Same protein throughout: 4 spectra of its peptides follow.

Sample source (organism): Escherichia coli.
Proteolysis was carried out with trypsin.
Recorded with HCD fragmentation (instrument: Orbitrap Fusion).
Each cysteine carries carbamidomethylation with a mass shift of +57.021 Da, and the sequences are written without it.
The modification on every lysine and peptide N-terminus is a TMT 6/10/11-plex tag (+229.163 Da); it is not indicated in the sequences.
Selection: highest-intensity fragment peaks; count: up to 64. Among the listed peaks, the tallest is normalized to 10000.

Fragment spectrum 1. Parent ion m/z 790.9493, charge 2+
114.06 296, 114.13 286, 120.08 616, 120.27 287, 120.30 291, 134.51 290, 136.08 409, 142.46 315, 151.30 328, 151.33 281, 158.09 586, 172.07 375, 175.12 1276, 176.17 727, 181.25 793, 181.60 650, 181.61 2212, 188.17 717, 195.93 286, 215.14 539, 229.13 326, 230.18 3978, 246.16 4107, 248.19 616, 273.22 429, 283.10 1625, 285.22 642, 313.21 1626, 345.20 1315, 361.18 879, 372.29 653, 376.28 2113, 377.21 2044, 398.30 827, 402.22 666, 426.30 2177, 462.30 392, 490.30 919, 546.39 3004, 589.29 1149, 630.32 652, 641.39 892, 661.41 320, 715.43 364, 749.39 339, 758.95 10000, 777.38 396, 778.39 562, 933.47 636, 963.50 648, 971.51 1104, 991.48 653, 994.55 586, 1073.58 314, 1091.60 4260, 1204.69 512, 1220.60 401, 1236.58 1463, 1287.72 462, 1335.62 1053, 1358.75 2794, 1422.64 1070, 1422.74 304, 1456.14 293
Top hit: M[+15.9949]IPGFEDGIK - 99%
Assignments: imm(F) = 120.08 | y1 = 376.28 | b1 = 377.21 | b2-CH4SO = 426.30 | a2 = 462.30 | b2 = 490.30 | y3 = 546.39 | y4 = 661.41 | precursor-CH4SO(2+) = 758.95 | b7-CH4SO = 971.51 | y7 = 994.55 | y8-H2O = 1073.58 | y8 = 1091.60 | y9 = 1204.69

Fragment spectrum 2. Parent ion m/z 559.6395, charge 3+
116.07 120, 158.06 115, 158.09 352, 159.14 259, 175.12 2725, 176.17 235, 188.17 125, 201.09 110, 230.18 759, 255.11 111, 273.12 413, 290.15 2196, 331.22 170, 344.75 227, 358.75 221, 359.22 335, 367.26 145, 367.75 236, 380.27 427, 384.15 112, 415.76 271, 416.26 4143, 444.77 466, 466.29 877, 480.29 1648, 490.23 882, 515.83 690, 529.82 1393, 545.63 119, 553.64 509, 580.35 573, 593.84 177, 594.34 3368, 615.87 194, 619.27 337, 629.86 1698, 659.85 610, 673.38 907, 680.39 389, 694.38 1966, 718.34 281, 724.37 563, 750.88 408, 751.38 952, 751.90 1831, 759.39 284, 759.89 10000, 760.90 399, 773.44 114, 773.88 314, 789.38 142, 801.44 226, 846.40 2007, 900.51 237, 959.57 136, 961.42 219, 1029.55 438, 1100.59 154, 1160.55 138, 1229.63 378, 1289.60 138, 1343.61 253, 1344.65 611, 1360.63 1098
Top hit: EKDGAVEAEDR - 99%
Assignments: y1-NH3 = 158.09 | y1 = 175.12 | internal-EA = 201.09 | y2-NH3 = 273.12 | y2 = 290.15 | a1 = 331.22 | b2(2+) = 358.75 | b1 = 359.22 | b3(2+) = 416.26 | b4(2+) = 444.77 | b5(2+) = 480.29 | y4 = 490.23 | b6(2+) = 529.82 | precursor-H2O(3+) = 553.64 | b7(2+) = 594.34 | y5 = 619.27 | b8(2+) = 629.86 | y10(2+) = 659.85 | b9(2+) = 694.38 | y6 = 718.34 | b10(2+) = 751.90 | y7 = 789.38 | y8 = 846.40 | b5 = 959.57 | y9 = 961.42

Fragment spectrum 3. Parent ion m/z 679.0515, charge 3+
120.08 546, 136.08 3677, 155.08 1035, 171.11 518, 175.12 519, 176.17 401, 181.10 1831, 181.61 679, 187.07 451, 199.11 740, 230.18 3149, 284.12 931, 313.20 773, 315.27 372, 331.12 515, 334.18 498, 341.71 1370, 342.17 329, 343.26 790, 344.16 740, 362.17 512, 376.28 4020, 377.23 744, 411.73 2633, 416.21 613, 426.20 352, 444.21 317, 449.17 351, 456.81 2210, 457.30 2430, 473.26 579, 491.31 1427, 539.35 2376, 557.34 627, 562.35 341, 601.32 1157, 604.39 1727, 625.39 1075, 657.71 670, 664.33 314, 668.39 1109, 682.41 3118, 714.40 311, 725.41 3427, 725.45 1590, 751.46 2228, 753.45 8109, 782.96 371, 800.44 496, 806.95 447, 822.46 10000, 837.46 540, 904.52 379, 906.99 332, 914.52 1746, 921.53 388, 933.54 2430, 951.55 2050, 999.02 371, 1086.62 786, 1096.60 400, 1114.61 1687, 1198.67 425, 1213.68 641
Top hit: INPAGAPTYVPGEYK - 99%
Assignments: imm(Y) = 136.08 | internal-PG = 155.08 | internal-PT-CO = 171.11 | internal-PT-H2O = 181.10 | internal-GE = 187.07 | internal-PT = 199.11 | internal-PGE = 284.12 | a1 = 315.27 | b1 = 343.26 | internal-PTY-H2O = 344.16 | internal-PTY = 362.17 | y1 = 376.28 | y5(2+) = 411.73 | b2 = 457.30 | y2 = 539.35 | b4 = 625.39 | y3 = 668.39 | b5 = 682.41 | y4 = 725.41 | a6 = 725.45 | b6 = 753.45 | y5 = 822.46 | y6-NH3 = 904.52 | y6 = 921.53 | b8-H2O = 933.54 | b8 = 951.55 | a9 = 1086.62 | b9-H2O = 1096.60 | b9 = 1114.61 | b10 = 1213.68

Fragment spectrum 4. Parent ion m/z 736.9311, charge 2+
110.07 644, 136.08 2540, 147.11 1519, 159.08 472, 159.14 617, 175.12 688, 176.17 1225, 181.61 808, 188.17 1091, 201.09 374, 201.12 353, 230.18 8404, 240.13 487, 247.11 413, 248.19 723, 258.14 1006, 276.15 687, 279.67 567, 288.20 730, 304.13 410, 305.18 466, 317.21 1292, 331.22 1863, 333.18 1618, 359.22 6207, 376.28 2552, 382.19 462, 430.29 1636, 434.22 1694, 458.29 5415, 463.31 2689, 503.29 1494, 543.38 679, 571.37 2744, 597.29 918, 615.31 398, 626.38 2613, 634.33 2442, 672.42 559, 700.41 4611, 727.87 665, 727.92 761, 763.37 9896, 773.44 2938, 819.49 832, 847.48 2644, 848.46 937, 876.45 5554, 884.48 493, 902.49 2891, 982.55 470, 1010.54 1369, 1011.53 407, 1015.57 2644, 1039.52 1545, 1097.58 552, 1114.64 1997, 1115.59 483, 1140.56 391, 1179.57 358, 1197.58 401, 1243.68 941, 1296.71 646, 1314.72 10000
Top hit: EVIEFYSK - 99%
Assignments: imm(Y) = 136.08 | a1 = 331.22 | b1 = 359.22 | y1 = 376.28 | a2 = 430.29 | b2 = 458.29 | y2 = 463.31 | a3 = 543.38 | b3 = 571.37 | y3 = 626.38 | a4 = 672.42 | b4 = 700.41 | precursor-H2O(2+) = 727.92 | y4 = 773.44 | a5 = 819.49 | b5 = 847.48 | y5-H2O = 884.48 | y5 = 902.49 | a6 = 982.55 | b6 = 1010.54 | y6 = 1015.57 | b7 = 1097.58 | y7 = 1114.64

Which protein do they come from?
Trigger factor (tig, P0A851).

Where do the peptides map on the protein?
INPAGAPTYVPGEYK (84-98), EKDGAVEAEDR (153-163), MIPGFEDGIK (194-203), EVIEFYSK (383-390).

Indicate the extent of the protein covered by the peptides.
Coverage by residue: 44 of 432 (10%).